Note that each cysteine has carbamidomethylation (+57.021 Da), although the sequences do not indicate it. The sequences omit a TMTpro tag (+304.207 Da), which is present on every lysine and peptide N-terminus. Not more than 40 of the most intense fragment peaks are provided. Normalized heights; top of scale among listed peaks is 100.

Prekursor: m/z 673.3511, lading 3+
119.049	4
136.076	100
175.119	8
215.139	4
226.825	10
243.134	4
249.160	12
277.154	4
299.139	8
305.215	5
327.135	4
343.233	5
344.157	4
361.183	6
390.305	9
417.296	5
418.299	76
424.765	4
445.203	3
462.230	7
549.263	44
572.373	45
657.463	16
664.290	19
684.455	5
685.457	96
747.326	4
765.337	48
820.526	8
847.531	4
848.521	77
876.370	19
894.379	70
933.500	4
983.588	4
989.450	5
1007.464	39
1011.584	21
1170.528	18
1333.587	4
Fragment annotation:
y1 +R: 175.119
y3 +GE: 361.183
y4 +T: 462.230
y5 +S: 549.263
y6 +D: 664.290
y7 +T: 765.337
y8 +E: 894.379
y9 +I: 1007.464
y10 +Y: 1170.528
y11 +Y: 1333.587
b1 +L: 418.299
b3 +PG: 572.373
b4 +L: 685.457
b5 +Y: 848.521
b6 +Y: 1011.584
y3-NH3: 344.157
y4-NH3: 445.203
y7-H2O: 747.326
y8-H2O: 876.370
y9-H2O: 989.450
a1: 390.305
a4: 657.463
a5: 820.526
a6: 983.588
IE-CO internal: 215.139
IE internal: 243.134
LY-CO internal: 249.160
LY internal: 277.154
YY-CO internal: 299.139
YY internal: 327.135
imm Y: 136.076
whole tag: 305.215
ID: LPGLYYIETDSTGER (confident, 99%)
Theoretical neutral mass: 2017.0329 Da
Mass error: -0.7 ppm
Intensity explained: 95%
Cleavages seen: 12 of 14
Precursor neutral mass: 2017.031 Da

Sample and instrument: Digestion enzyme: trypsin. Analysis was carried out on Orbitrap Fusion Lumos.